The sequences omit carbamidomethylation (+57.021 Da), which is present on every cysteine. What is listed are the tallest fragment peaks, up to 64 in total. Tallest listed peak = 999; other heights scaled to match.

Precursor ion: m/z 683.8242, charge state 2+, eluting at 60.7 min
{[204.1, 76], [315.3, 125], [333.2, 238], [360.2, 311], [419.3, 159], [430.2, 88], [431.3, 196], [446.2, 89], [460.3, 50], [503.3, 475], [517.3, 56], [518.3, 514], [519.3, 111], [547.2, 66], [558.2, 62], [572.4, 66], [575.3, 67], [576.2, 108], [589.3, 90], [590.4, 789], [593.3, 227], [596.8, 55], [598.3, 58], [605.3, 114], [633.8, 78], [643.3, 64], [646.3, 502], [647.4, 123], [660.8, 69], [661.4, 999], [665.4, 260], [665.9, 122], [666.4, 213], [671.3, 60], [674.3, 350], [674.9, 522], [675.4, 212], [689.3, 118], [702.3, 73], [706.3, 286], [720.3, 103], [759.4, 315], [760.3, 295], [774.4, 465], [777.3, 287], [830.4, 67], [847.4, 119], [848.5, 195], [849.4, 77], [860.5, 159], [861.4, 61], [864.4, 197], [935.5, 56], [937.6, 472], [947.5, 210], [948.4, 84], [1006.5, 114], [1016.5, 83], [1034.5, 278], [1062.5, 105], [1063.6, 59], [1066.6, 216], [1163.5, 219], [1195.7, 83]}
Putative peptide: GNEEYLASGIEGK
Probability: 0.99
Not ruled out: -
Mods: none
Elemental formula: C58H91N15O23
Precursor error: -5.4 ppm
Share of listed intensity explained: 63%
Cleavages seen: 10 of 12
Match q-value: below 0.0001
Observed mass: 1365.634 Da
Residues whose order the peaks leave open: G1-N2, G12-K13
Explained peaks:
{[204.1, 76] y2, [315.3, 125] y3-H2O, [333.2, 238] y3, [360.2, 311] ?, [419.3, 159] ?, [430.2, 88] b4, [431.3, 196] ?, [446.2, 89] y4, [460.3, 50] y9-H2O²⁺, [503.3, 475] y5, [517.3, 56] ?, [518.3, 514] ?, [519.3, 111] ?, [547.2, 66] ?, [558.2, 62] ?, [572.4, 66] y6-H2O, [575.3, 67] b5-H2O, [576.2, 108] b5-NH3, [589.3, 90] y11-H2O²⁺, [590.4, 789] y6, [593.3, 227] b5, [596.8, 55] ?, [598.3, 58] y11²⁺, [605.3, 114] ?, [633.8, 78] ?, [643.3, 64] y7-H2O, [646.3, 502] y12-H2O²⁺, [647.4, 123] ?, [660.8, 69] ?, [661.4, 999] y7, [665.4, 260] ?, [665.9, 122] ?, [666.4, 213] ?, [671.3, 60] ?, [674.3, 350] ?, [674.9, 522] p-H2O²⁺, [675.4, 212] ?, [689.3, 118] b6-NH3, [702.3, 73] ?, [706.3, 286] b6, [720.3, 103] ?, [759.4, 315] b7-H2O, [760.3, 295] ?, [774.4, 465] y8, [777.3, 287] b7, [830.4, 67] ?, [847.4, 119] b8-NH3, [848.5, 195] ?, [849.4, 77] ?, [860.5, 159] ?, [861.4, 61] ?, [864.4, 197] b8, [935.5, 56] ?, [937.6, 472] y9, [947.5, 210] ?, [948.4, 84] ?, [1006.5, 114] a10, [1016.5, 83] b10-H2O, [1034.5, 278] b10, [1062.5, 105] ?, [1063.6, 59] ?, [1066.6, 216] y10, [1163.5, 219] b11, [1195.7, 83] y11}

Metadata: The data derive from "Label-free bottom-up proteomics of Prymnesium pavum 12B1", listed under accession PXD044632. The biological source of the sample is Prymnesium parvum. Cleavage enzyme: trypsin. MS/MS on Orbitrap Fusion, fragmentation by CID. MS2 resolution: low (0.5 m/z tolerance).